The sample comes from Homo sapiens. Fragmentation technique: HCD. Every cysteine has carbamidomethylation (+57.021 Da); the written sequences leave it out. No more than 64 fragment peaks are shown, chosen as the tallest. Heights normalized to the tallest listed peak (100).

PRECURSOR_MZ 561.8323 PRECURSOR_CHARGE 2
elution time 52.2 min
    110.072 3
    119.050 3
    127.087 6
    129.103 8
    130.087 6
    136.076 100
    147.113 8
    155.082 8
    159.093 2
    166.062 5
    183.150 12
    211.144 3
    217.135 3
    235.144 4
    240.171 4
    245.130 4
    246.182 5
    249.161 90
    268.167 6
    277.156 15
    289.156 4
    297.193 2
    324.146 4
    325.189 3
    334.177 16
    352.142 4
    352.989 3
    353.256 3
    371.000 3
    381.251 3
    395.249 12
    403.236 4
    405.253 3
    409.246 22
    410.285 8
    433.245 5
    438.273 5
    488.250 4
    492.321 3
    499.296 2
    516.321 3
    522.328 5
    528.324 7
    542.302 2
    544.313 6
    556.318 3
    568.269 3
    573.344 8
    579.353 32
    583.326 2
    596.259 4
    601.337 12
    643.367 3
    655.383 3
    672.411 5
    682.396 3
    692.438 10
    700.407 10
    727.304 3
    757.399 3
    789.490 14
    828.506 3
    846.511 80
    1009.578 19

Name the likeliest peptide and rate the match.
IYGPIGIYVK
Chance of being right: 0.99

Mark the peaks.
{"y1": 147.113, "y2": 246.182, "y3": 409.246, "y4": 522.328, "y5": 579.353, "y6": 692.438, "y7": 789.490, "y7++": 395.249, "y8": 846.511, "y9": 1009.578, "b2": 277.156, "b3": 334.177, "b5": 544.313, "b6": 601.337, "y1-H2O": 129.103, "y1-NH3": 130.087, "b6-H2O": 583.326, "a2": 249.161, "a5": 516.321, "a6": 573.344, "internal GP-CO": 127.087, "internal GP": 155.082, "internal PI-CO": 183.150, "internal PI": 211.144, "internal GPI": 268.167, "internal GPIG": 325.189, "internal PIGI": 381.251, "internal GIYV": 433.245, "imm Y": 136.076}

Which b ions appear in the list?
b2, b3, b5 and b6.

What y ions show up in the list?
y1, y2, y3, y4, y5, y6, y7, y8 and y9.

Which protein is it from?
Pro-interleukin-16 (IL16, Q14005), residues 238 to 247.

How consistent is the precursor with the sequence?
Error in ppm: +1.4 (calculated m/z 561.8315).